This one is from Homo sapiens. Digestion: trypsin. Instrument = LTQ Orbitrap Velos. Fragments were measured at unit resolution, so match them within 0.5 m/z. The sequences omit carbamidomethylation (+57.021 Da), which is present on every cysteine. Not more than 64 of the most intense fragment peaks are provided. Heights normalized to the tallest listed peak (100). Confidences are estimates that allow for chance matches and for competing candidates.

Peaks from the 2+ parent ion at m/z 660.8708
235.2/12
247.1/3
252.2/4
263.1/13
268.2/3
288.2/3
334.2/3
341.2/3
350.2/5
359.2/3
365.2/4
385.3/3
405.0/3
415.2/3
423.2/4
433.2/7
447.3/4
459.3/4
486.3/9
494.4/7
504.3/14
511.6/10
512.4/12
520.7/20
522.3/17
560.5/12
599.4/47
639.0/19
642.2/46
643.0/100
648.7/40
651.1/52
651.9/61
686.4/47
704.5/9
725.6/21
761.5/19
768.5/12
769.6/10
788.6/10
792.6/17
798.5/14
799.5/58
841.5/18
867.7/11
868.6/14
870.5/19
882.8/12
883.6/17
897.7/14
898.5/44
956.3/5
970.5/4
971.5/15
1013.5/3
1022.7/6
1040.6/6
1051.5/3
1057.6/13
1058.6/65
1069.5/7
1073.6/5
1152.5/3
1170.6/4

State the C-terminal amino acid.
Lysine, symbol K.

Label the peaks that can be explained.
235.2 = a(2) or y(2)-NH3, 252.2 = y(2), 263.1 = b(2), 350.2 = b(3), 365.2 = y(3), 423.2 = a(4), 433.2 = b(4)-H2O, 486.3 = y(9)^2, 504.3 = b(5)-H2O, 512.4 = y(4), 522.3 = b(5), 599.4 = y(5), 651.9 = precursor-H2O^2, 686.4 = y(6), 799.5 = y(7), 870.5 = y(8), 971.5 = y(9), 1040.6 = y(10)-H2O, 1051.5 = b(10)-H2O, 1058.6 = y(10), 1069.5 = b(10), 1152.5 = b(11)-H2O, 1170.6 = b(11)

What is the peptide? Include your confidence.
VYSTALSSFLTK(+4.03) (confidence 99%)

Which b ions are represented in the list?
b2, b3, b5, b10 and b11.

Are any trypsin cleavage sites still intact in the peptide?
Missed sites: 0.

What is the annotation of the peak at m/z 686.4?
The ion at m/z 686.4 is y(6), corresponding to the last 6 residues (SSFLTK), charge 1+.

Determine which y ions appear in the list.
y2, y3, y4, y5, y6, y7, y8, y9 and y10.